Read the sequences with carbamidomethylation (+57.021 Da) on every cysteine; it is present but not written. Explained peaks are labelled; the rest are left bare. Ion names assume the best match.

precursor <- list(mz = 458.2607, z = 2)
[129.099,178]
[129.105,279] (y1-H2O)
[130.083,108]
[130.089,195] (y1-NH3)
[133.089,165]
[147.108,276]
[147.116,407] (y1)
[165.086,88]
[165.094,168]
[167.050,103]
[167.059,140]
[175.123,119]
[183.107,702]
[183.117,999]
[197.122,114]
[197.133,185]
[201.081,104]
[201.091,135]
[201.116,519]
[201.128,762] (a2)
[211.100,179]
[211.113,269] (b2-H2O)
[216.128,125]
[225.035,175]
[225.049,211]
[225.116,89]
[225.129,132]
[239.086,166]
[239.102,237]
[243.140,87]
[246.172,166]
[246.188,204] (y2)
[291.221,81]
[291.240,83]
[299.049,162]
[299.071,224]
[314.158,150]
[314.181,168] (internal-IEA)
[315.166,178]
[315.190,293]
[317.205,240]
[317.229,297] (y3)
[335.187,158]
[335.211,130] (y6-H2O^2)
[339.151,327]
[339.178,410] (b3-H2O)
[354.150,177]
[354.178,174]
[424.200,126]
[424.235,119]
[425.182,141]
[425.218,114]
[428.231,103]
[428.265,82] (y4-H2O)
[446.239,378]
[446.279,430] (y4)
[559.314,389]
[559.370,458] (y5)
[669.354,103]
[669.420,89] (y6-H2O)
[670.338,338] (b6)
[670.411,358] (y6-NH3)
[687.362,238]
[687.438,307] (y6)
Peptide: EVQIEAVK
Assignment confidence: 0.99
Lower-ranked matches: none
Molecular formula: C40H70N10O14
Calculated mass: 914.5073 Da
Intensity explained: 35%
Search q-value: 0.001
Stretches of unproven order: E1-V2

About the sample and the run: Digested with trypsin. What were the spectra measured on? Orbitrap Fusion Lumos.